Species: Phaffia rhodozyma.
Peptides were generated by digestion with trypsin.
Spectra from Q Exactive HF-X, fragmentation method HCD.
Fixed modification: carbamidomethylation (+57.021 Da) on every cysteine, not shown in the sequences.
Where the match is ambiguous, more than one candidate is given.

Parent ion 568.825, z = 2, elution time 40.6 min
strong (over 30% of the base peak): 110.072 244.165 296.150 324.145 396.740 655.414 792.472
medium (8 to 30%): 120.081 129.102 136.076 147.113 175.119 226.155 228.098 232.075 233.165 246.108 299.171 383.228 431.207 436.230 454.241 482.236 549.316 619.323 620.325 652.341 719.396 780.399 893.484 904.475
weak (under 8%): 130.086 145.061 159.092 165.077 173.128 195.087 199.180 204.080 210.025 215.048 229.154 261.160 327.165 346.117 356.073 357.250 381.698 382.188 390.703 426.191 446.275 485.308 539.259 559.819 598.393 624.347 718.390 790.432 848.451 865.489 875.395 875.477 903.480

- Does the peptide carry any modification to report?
  Modifications to report: none.

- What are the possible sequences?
  SGTVHGIQLPK (confident)

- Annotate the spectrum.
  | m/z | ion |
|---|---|
| 147.113 | y1 |
| 244.165 | y2 |
| 357.250 | y3 |
| 485.308 | y4 |
| 598.393 | y5 |
| 655.414 | y6 |
| 792.472 | y7 |
| 396.740 | y7++ |
| 446.275 | y8++ |
| 145.061 | b2 |
| 246.108 | b3 |
| 482.236 | b5 |
| 539.259 | b6 |
| 652.341 | b7 |
| 780.399 | b8 |
| 390.703 | b8++ |
| 893.484 | b9 |
| 129.102 | y1-H2O |
| 130.086 | y1-NH3 |
| 226.155 | y2-H2O |
| 228.098 | b3-H2O |
| 327.165 | b4-H2O |
| 381.698 | b8-H2O++ |
| 382.188 | b8-NH3++ |
| 875.477 | b9-H2O |
| 454.241 | a5 |
| 624.347 | a7 |
| 865.489 | a9 |
| 559.819 | precursor-H2O++ |
| 195.087 | internal HG |
| 299.171 | internal GIQ |
| 436.230 | internal HGIQ |
| 110.072 | immonium H |

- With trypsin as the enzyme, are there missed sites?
  Missed sites: 0.

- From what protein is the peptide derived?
  Phosphoribosylaminoimidazole-succinocarboxamide synthase (A0A0F7SQB5), residues 137 to 147.